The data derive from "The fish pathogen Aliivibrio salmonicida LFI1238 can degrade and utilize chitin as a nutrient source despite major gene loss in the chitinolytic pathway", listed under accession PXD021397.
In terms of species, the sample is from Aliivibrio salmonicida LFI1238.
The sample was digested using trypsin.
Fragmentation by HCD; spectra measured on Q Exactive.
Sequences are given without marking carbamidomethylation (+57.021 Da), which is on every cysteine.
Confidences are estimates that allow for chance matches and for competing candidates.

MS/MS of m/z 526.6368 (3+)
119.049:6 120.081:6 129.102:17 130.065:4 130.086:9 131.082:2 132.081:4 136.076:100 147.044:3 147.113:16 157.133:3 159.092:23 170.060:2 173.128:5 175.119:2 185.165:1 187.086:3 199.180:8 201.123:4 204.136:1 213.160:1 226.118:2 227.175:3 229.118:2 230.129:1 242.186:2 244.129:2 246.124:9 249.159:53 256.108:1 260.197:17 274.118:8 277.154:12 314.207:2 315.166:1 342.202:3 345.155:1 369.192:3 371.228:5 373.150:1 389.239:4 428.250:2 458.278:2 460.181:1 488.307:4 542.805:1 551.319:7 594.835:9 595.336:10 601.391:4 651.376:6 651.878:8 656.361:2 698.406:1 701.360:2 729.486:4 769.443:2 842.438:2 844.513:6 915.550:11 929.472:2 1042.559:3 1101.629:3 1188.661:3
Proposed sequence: YLLSWADKLVELK [firm]
PTMs: none | Molecular formula: C76H120N16O20 | Theoretical neutral mass: 1576.8865 Da | Precursor mass error: +1.3 ppm | Explained intensity: 88% | Bonds covered: 11 of 12 | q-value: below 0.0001 | Taxon: Aliivibrio salmonicida | Precursor neutral mass: 1576.889 Da
Assigned peaks:
129.102 → y1-H2O
130.086 → y1-NH3
136.076 → immonium Y
147.113 → y1
159.092 → immonium W
173.128 → internal-LS-CO
185.165 → internal-LV-CO
199.180 → internal-LL-CO
201.123 → internal-LS
213.160 → internal-LV
227.175 → internal-LL
229.118 → internal-VE
242.186 → y2-H2O
244.129 → internal-DK
246.124 → internal-SW-CO
249.159 → a2
256.108 → internal-SW-H2O
260.197 → y2
274.118 → internal-SW
277.154 → b2
314.207 → internal-LLS
315.166 → internal-ADK
342.202 → internal-LVE
345.155 → internal-SWA
371.228 → y3-H2O
373.150 → internal-WAD
389.239 → y3
428.250 → internal-ADKL
458.278 → y8++
460.181 → internal-SWAD
488.307 → y4
542.805 → y9-NH3++
551.319 → y9++
594.835 → y10++
595.336 → b10++
601.391 → y5
651.376 → y11++
651.878 → y11++ 13C
729.486 → y6
844.513 → y7
915.550 → y8
1101.629 → y9
1188.661 → y10